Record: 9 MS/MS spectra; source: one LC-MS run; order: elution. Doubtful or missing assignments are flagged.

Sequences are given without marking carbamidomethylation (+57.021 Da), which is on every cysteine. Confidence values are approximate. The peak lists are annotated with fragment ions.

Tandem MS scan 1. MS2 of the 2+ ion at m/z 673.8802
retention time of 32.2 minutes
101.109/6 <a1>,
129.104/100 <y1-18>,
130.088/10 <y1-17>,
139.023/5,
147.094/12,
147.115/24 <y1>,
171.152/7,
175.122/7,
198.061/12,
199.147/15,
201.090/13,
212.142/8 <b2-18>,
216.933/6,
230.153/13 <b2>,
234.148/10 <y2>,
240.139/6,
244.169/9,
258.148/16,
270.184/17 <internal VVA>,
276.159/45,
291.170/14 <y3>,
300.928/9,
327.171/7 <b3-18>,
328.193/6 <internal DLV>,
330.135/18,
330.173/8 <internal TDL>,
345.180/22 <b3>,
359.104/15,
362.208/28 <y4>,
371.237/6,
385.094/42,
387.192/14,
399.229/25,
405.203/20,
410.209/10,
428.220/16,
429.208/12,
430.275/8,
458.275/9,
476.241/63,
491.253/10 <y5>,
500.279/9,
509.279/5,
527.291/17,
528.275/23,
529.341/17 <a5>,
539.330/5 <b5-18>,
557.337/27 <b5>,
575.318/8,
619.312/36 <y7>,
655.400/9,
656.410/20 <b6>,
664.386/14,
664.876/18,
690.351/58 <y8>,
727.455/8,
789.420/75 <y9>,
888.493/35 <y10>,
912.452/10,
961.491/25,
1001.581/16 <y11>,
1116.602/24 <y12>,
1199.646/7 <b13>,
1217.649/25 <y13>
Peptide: KTDLVVAGAEAGSK as its M+1 isotope (prob. 0.99)
Molecular formula: C57H100N16O21; Calculated mass: 1344.7249 Da; Share of listed intensity explained: 52%; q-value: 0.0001; Precursor neutral mass: 1345.746 Da (M+1 peak)

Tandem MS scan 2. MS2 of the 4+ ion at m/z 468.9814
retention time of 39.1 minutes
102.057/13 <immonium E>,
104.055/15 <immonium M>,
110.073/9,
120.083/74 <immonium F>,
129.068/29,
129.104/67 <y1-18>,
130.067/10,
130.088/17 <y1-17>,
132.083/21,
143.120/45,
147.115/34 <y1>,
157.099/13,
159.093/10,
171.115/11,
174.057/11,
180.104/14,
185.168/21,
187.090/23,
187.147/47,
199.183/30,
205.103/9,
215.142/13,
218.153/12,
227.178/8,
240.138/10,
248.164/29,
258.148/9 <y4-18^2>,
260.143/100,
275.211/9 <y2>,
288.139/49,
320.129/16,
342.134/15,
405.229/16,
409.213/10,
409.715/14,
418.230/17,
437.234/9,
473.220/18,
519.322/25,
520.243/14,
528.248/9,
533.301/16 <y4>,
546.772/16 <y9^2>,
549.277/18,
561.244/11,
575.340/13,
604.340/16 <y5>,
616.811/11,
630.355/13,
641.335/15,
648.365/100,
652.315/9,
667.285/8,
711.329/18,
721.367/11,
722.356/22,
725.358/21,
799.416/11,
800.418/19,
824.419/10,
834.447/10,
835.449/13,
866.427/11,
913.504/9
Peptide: IM(ox)DKFEPEDFAEEKK as its M+1 isotope (prob. 0.95)
Molecular formula: C83H126N18O29S; Calculated mass: 1870.8659 Da; Share of listed intensity explained: 22%; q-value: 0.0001; Precursor neutral mass: 1871.896 Da (M+1 peak)

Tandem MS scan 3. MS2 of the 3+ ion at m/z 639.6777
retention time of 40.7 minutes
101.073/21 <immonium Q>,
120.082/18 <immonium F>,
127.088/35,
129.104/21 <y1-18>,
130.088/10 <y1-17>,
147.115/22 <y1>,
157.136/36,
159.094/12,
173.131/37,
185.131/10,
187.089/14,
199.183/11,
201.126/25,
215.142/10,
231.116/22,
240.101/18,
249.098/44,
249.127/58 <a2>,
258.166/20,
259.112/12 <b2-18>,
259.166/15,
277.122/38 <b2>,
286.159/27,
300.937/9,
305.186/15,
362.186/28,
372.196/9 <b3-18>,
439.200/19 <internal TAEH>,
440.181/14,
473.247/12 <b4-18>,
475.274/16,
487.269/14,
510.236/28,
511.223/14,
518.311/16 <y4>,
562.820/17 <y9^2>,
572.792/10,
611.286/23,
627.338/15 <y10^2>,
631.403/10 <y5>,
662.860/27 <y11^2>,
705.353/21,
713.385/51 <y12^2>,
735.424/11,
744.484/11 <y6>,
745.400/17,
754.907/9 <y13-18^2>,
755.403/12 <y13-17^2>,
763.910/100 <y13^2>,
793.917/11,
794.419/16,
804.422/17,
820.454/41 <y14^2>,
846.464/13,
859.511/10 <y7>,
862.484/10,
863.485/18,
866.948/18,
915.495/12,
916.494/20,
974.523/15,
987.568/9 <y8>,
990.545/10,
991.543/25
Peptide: EFITTAEHQDLLTNRK as its M+1 isotope (prob. 0.99)
Molecular formula: C83H134N24O28; Calculated mass: 1914.9799 Da; Share of listed intensity explained: 43%; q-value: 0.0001; Precursor neutral mass: 1916.011 Da (M+1 peak)

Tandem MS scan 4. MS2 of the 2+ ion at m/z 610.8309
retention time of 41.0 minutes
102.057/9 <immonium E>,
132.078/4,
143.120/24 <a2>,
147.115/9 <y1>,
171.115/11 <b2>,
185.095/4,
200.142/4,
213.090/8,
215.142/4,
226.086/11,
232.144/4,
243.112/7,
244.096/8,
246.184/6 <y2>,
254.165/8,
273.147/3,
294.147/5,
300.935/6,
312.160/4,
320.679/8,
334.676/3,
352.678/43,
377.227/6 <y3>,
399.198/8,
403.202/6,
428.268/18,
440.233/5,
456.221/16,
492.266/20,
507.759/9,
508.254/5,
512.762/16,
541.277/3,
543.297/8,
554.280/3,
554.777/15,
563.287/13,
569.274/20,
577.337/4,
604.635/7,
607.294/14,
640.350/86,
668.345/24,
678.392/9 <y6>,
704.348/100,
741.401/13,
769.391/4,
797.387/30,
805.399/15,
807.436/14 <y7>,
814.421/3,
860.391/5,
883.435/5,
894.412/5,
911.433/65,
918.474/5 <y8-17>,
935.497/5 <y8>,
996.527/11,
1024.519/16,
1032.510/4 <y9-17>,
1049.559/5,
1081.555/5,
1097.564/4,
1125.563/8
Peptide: GLNQETSIMVK as its M+1 isotope (prob. 0.90)
Molecular formula: C51H90N14O18S; Calculated mass: 1218.6278 Da; Share of listed intensity explained: 12%; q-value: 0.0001; Precursor neutral mass: 1219.647 Da (M+1 peak)

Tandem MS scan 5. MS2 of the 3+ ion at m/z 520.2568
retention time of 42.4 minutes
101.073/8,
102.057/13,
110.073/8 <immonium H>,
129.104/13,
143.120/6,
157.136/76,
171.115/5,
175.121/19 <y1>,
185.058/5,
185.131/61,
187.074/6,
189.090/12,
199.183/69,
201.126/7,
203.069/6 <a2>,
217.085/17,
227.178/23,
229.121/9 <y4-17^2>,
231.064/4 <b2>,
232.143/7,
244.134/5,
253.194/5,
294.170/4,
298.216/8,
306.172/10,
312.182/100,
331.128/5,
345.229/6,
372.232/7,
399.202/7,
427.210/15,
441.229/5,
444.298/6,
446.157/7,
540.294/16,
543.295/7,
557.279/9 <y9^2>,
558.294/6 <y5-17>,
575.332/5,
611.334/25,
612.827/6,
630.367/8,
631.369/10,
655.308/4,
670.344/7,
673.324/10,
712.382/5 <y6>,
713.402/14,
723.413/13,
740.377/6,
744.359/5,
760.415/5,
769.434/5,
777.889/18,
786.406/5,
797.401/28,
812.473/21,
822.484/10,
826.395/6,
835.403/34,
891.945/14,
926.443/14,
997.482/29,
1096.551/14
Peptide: DDTLSWQHTDAIR as its M+1 isotope (prob. 0.35) / something unlisted (prob. 0.65)
Precursor neutral mass: 1557.749 Da (M+1 peak)

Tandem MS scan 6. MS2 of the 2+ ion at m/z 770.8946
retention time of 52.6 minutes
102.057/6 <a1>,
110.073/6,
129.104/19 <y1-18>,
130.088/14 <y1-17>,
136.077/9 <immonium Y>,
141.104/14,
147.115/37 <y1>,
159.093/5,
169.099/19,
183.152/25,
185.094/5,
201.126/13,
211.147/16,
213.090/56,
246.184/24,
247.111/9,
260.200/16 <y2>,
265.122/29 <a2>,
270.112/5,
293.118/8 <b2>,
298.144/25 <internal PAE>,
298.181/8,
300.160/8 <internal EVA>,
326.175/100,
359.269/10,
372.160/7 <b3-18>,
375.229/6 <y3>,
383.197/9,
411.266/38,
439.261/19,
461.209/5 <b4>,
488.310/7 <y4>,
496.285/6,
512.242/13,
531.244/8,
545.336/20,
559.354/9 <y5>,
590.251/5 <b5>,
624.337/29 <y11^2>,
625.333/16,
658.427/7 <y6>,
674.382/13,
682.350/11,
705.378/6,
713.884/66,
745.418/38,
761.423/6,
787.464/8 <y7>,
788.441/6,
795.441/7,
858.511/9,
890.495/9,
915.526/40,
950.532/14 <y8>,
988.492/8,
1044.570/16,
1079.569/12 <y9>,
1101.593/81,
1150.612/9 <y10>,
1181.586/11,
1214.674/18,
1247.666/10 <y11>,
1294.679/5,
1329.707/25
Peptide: EYPAEYEVALDIK as its M+1 isotope (prob. 0.99)
Molecular formula: C71H106N14O24; Calculated mass: 1538.7504 Da; Share of listed intensity explained: 27%; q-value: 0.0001; Precursor neutral mass: 1539.775 Da (M+1 peak)

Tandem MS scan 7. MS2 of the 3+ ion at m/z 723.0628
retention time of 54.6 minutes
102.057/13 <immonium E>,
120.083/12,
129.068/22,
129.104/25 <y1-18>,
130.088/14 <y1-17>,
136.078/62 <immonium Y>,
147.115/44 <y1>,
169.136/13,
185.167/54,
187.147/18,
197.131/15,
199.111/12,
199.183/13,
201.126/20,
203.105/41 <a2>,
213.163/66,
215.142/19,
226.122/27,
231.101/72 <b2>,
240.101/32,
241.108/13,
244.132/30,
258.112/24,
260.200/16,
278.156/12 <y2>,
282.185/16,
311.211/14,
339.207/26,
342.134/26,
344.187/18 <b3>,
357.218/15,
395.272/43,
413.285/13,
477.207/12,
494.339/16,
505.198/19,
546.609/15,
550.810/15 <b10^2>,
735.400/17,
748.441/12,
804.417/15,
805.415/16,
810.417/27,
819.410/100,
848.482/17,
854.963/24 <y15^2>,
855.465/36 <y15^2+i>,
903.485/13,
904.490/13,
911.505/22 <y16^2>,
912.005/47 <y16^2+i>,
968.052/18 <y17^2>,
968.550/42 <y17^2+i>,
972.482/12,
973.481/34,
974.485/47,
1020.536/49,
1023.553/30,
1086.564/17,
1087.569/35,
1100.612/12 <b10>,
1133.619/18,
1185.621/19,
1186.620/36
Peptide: TEILSETGIREPLYLTAMK as its M+2 isotope (prob. 0.75) / something unlisted (prob. 0.25)
Precursor neutral mass: 2166.167 Da (M+2 peak)

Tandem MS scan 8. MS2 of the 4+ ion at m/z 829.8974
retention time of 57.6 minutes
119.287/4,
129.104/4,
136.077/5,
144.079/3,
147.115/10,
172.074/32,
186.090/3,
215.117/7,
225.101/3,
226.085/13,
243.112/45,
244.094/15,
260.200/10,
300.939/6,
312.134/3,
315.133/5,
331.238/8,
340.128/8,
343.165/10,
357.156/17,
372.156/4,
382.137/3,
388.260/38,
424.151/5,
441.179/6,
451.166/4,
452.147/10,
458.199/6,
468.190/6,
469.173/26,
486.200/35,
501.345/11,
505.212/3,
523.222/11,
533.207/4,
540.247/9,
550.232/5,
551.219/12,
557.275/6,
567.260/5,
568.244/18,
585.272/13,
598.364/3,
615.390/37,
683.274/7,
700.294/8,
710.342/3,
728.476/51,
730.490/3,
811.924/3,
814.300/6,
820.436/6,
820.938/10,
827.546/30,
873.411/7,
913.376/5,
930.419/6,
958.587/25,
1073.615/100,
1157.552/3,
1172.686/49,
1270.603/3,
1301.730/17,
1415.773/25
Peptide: not identified
Precursor neutral mass: 3315.560 Da

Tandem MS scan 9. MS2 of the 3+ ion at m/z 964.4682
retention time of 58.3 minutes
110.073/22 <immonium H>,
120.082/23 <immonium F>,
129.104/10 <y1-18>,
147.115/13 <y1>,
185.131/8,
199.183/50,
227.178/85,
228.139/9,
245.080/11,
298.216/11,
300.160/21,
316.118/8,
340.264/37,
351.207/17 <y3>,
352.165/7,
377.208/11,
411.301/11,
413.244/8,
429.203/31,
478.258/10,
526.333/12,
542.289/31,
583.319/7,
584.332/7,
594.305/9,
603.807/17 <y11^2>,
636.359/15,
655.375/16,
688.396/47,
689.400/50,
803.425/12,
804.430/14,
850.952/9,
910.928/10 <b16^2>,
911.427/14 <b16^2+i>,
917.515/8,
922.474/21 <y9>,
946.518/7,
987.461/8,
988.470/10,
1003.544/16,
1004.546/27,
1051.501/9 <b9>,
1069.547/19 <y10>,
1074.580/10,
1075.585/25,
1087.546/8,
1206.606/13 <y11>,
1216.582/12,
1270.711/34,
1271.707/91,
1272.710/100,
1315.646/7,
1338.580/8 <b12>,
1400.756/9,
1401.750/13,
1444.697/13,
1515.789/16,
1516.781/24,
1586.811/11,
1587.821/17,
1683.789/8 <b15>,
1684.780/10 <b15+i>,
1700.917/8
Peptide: GFGFIEREN(deam)GDDVFVHFSAIQGDGFK as its M+2 isotope (prob. 0.80) / something unlisted (prob. 0.20)
Precursor neutral mass: 2890.383 Da (M+2 peak)

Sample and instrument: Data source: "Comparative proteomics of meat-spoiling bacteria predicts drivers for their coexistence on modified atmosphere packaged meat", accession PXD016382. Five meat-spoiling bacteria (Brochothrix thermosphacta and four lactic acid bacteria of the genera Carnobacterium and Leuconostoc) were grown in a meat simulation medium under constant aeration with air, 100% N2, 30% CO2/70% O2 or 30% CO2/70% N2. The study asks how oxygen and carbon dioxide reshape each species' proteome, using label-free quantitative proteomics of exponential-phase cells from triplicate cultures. Recorded for this sample: material: bacterial cells; medium: meat simulation medium; time: exponential growth phase. Digestion enzyme: trypsin. MS instrument: Q Exactive HF-X | fragmentation: HCD.